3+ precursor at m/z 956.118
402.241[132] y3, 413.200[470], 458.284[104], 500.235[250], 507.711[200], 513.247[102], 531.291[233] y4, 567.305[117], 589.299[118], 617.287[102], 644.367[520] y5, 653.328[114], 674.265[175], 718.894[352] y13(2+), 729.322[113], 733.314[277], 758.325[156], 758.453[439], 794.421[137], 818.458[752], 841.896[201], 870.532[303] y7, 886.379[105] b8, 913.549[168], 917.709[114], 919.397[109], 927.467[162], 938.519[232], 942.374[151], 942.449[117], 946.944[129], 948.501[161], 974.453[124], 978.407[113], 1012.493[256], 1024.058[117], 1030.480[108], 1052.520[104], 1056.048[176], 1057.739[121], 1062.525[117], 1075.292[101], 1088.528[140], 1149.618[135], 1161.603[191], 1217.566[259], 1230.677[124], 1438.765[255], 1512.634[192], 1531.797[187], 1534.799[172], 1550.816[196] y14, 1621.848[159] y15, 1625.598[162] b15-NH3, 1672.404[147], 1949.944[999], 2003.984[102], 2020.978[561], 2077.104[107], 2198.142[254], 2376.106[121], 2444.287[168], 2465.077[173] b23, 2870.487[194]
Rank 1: DC[Carbamidomethyl]VGPEVEQAC[Carbamidomethyl]ANPDN[Ammonia-loss]GSIILLENLR
Probability correct: 35%
Precursor neutral mass: 2865.332 Da

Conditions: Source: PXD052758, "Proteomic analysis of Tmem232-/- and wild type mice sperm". The sample was prepared from Mus musculus. Sample conditions: material: sperm from caudal epididymis; time: 8 weeks old; multiplexed genotypes: Tmem232 knockout and wild type. Digestion was done with trypsin. Instrument for these spectra: timsTOF Pro. The software merged each recognised isotope cluster into one peak at charge 1.